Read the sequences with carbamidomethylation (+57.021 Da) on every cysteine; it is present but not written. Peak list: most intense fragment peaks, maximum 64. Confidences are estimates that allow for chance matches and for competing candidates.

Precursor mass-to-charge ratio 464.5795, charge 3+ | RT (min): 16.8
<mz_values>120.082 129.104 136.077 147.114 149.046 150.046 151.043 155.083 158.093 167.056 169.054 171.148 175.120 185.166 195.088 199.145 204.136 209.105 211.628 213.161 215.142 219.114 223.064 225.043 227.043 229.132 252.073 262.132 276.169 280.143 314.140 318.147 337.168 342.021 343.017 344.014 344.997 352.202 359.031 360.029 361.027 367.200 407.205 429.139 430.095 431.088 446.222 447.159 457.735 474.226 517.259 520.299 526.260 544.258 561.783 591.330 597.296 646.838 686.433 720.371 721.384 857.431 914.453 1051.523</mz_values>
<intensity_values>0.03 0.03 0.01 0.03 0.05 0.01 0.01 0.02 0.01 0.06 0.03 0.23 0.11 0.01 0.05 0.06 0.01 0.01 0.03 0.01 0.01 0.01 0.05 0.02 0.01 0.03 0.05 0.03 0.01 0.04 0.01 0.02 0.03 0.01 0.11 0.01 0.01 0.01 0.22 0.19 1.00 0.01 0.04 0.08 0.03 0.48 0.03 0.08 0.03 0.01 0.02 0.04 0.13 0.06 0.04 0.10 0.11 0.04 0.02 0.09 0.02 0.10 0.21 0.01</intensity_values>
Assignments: y_1 +R at 175.12, y_2 +T at 276.17, y_3 +M at 407.21, y_4 +I at 520.30, y_5 +A at 591.33, y_6 +E at 720.37, y_7 +H at 857.43, y_8 +G at 914.45, y_8++ at 457.74, y_9 +H at 1051.52, y_9++ at 526.26, y_10++ +A at 561.78, y_11++ +A at 597.30, y_12++ +V at 646.84, b_2 +VV at 199.15, y_1-NH3 at 158.09, y_9-H2O++ at 517.26, a_2 at 171.15, int AAH at 280.14
Candidate: VVAAHGHEAIMTR
Reliability: firm
Other candidates: -
Modified residues: none
Mass error: +2.0 ppm
Source protein: 3-deoxy-manno-octulosonate cytidylyltransferase (kdsB, Q57FX6)
Observed mass: 1390.717 Da
Residues the ladder does not order: none

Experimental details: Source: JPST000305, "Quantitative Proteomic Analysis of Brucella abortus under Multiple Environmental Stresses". Organism of origin: Brucella abortus. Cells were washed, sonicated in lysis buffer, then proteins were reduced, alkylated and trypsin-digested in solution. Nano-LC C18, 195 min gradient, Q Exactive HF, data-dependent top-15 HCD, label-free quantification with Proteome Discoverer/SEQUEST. Sample details: strain: 104-M; material: cells. The peptides result from digestion with trypsin.